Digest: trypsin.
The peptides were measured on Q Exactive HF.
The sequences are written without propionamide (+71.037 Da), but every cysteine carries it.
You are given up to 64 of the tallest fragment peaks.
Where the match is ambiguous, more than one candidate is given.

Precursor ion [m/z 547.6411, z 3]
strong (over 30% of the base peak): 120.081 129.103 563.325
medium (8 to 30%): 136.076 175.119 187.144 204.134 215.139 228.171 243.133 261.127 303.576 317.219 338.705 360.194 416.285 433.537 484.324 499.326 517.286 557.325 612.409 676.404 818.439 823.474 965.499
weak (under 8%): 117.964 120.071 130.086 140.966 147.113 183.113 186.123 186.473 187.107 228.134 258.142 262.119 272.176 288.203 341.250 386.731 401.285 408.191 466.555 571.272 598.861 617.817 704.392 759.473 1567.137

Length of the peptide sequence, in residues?
The peptide has 14 residues.

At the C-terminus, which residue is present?
It is lysine (K).

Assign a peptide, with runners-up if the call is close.
1) VKLTDFNFLM[Oxidation]VLGK, probability 0.99

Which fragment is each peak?
imm F = 120.081; y1-H2O+ = 129.103; y1-NH3+ = 130.086; y1+ = 147.113; y2-H2O+ = 186.123; y2-NH3+ = 187.107; int LT-CO = 187.144; y2+ = 204.134; int LT = 215.139; b2+ = 228.171; int LM[Oxidation] = 261.127; int FN = 262.119; y3+ = 317.219; y6++ = 338.705; b3+ = 341.250; int LM[Oxidation]V = 360.194; int FLM[Oxidation] = 408.191; y4+ = 416.285; y5-CH4SO+ = 499.326; b5+ = 557.325; y5+ = 563.325; y6-CH4SO+ = 612.409; y6+ = 676.404; b6+ = 704.392; y7-CH4SO+ = 759.473; b7+ = 818.439; y7+ = 823.474; b8+ = 965.499

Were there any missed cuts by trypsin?
The number of missed sites is 1: after K2.

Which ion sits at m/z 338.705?
m/z 338.705 represents y6++, namely the last 6 residues (LMVLGK), charge 2+.